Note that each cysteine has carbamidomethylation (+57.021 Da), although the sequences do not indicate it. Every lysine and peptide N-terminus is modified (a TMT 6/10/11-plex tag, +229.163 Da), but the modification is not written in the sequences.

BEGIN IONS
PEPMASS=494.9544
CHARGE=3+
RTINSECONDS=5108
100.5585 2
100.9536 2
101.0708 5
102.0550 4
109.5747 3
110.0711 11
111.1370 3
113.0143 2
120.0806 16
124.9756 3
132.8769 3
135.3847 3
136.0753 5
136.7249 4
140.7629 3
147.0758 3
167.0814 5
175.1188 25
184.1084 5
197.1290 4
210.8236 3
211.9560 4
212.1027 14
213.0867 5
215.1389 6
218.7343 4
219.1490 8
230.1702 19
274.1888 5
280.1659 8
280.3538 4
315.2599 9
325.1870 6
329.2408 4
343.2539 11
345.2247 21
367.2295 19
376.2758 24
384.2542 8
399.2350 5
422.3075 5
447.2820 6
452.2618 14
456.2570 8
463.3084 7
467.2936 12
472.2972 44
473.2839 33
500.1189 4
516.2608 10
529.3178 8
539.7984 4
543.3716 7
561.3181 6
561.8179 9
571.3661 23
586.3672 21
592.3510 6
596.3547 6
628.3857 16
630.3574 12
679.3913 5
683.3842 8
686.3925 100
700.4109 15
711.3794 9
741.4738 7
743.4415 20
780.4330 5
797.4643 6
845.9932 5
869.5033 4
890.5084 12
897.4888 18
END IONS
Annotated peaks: imm. Q at 101.0708; imm. E at 102.0550; y1 at 175.1188; int(PN-28) at 184.1084; int(PN) at 212.1027; int(DP) at 213.0867; tag ion at 230.1702; y2 at 274.1888; a1 at 315.2599; int(PNI) at 325.1870; b1 at 343.2539; y3 at 345.2247; y7(2+) at 399.2350; y4-17 at 456.2570; b2 at 472.2972; y4 at 473.2839; a3 at 543.3716; b3 at 571.3661; y5 at 586.3672; y6-17 at 683.3842; b4 at 686.3925; y6 at 700.4109; y7-17 at 780.4330; y7 at 797.4643; b6 at 897.4888
Peptide candidates:
  LEVDPNIQAVR [near certain]
Mods: only the fixed ones | Chemical formula: C62[13C]4H112N17[15N]O20 | Precursor mass error: +0.6 ppm | Explained intensity: 54% | Bond coverage: 10 of 10 | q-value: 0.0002 | Source protein: Keratin, type II cytoskeletal 8 (KRT8, A0ABI8AMH6) | Protein positions: 123-133 | Residues the ladder does not order: none

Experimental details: The sample was obtained from Felis catus. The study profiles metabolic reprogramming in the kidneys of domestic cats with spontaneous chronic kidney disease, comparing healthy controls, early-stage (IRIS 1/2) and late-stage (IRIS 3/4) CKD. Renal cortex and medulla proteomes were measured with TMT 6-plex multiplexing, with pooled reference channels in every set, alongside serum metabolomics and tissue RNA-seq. Sample conditions: material: kidney medulla. Digestion protease: trypsin. Spectra from Orbitrap Fusion Lumos.